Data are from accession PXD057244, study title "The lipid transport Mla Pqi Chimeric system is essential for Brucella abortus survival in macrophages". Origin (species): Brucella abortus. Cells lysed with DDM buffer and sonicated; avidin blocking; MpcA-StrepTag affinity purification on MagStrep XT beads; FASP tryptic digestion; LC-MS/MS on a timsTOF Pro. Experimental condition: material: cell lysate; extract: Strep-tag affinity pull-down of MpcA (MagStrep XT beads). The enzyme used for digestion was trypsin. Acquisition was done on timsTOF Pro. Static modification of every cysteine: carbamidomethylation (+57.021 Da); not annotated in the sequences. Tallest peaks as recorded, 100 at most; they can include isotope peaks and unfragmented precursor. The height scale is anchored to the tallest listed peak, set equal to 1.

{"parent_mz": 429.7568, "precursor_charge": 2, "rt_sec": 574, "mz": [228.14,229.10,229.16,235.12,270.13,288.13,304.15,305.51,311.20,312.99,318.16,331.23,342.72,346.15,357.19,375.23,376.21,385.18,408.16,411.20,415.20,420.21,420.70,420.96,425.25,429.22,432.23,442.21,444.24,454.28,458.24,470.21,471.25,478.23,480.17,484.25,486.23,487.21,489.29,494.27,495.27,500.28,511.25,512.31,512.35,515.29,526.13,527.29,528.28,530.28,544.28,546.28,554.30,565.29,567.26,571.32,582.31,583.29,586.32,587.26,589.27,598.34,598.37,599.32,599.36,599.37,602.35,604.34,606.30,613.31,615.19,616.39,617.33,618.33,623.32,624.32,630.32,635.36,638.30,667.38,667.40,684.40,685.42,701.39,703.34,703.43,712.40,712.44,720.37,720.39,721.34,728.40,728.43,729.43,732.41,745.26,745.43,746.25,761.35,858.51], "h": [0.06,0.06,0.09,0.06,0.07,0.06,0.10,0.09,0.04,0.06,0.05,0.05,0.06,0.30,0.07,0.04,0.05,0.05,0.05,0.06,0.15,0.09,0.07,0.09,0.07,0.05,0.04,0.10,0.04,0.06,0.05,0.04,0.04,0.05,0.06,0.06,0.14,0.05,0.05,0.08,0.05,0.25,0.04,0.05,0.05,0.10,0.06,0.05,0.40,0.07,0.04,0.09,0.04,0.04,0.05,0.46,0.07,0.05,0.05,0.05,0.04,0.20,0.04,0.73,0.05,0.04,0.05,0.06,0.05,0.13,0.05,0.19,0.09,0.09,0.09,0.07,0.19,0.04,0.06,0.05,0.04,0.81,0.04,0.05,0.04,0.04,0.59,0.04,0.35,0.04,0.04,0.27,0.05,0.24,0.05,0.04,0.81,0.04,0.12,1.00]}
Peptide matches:
* IEREALK (90%)
Calculated monoisotopic mass: 857.4971 Da | Precursor error: +2.3 ppm | Intensity explained: 49% | Cleavages seen: 5 of 6 | Protein match: Chaperone protein ClpB (clpB, Q57B27) | Position in protein: 425-431 | Neutral mass: 857.499 Da | Order taken from the database: R3-E4
Assignments: 331.23 = y(3); 357.19 = internal-REA; 486.23 = internal-EREA; 500.28 = a(4); 511.25 = b(4)-NH3; 528.28 = b(4); 571.32 = a(5); 598.37 = y(5)-H2O; 599.32 = b(5); 599.36 = y(5)-NH3; 616.39 = y(5); 684.40 = a(6); 712.40 = b(6); 728.40 = y(6)-NH3; 745.43 = y(6); 858.51 = precursor